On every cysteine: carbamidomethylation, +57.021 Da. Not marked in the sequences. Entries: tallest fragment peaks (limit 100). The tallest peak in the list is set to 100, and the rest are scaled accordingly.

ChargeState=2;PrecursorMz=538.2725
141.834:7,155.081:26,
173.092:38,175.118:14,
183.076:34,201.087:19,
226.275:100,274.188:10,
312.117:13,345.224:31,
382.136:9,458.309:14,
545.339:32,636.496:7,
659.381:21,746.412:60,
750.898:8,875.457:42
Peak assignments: 173.09 is a2 | 175.12 is y1 | 183.08 is b2-H2O | 201.09 is b2 | 274.19 is y2 | 312.12 is b3-H2O | 345.22 is y3 | 458.31 is y4 | 545.34 is y5 | 659.38 is y6 | 746.41 is y7 | 875.46 is y8
Top hit: EAESNSLAVR
Reliability: 99%
Close rivals: none in contention
Modified residues: none; Molecular formula: C43H74N14O18; Calculated mass: 1074.5306 Da; Share of listed intensity explained: 68%; Cleavages seen: 8 of 9; Protein's organism: Chlamydomonas reinhardtii; Measured neutral mass: 1074.530 Da; Residues the ladder does not order: E1-A2

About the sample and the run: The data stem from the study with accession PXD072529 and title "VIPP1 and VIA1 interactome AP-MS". Species in the dataset: Synechocystis sp. PCC 6803 and Chlamydomonas reinhardtii. Digitonin lysis, anti-VIPP1 (Protein A Dynabeads) or anti-FLAG M2 immunoprecipitation, SDS-PAGE, in-gel reduction, alkylation and trypsin digestion; nano-LC C18 with Orbitrap Exploris 480 FAIMS DDA or Orbitrap Astral DIA. Sample conditions: extract: co-immunoprecipitation eluate, in-gel trypsin digest. Peptides were generated by digestion with trypsin. MS/MS fragmentation: HCD.